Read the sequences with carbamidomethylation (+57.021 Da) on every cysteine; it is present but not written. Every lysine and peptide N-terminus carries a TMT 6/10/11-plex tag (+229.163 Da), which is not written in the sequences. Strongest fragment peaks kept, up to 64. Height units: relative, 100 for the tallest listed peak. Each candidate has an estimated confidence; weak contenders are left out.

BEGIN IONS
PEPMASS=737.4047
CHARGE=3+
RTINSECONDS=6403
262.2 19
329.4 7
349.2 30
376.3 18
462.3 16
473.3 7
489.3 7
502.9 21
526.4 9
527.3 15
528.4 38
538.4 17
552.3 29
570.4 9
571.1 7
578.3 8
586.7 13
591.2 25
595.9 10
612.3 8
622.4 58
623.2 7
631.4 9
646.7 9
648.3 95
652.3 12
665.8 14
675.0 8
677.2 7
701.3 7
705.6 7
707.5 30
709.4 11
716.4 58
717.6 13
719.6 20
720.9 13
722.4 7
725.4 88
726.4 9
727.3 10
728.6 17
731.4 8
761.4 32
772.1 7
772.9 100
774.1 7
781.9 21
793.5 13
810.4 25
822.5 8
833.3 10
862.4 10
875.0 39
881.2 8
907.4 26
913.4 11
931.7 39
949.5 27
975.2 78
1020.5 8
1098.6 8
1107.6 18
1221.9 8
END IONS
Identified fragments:
- y2, 262.2
- y3, 349.2
- y4, 462.3
- y5, 591.2
- y6, 648.3
- y7, 761.4
- y8, 862.4
- y9, 949.5
- y10, 1020.5
- y11, 1107.6
- y13++, 652.3
- y14++, 709.4
- b1, 329.4
- b3, 528.4
- b5, 722.4
- b7, 907.4
- b10++, 595.9
- b12++, 675.0
- b13++, 725.4
- b14++, 781.9
- b15++, 810.4
- b16++, 875.0
- b17++, 931.7
- b18++, 975.2
- b11-H2O++, 622.4
- b13-H2O++, 716.4
- b14-H2O++, 772.9
- b11++ or y6-NH3, 631.4
- b6 or y16++, 793.5
- parent-H2O+++, 731.4
Candidate peptides:
1. VAQPPANPVSASTLGELSSR: 0.99
Modified residues: only the fixed ones
Monoisotopic mass: 2209.1906 Da
Share of listed intensity explained: 70%
Bonds covered: 15 of 19
Neutral mass: 2209.192 Da
Order not fixed by the main ion series: A2-Q3, P8-V9, S19-R20

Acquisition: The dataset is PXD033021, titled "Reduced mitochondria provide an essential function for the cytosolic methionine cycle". The sample was taken from Paratrimastix pyriformis. Sample details: material: cells; tmt channels: differential centrifugation subcellular fractions (LOPIT). Peptides were generated by digestion with trypsin. MS/MS on Orbitrap Fusion, fragmentation by CID. Low-resolution MS/MS; allow 0.5 m/z on fragment masses.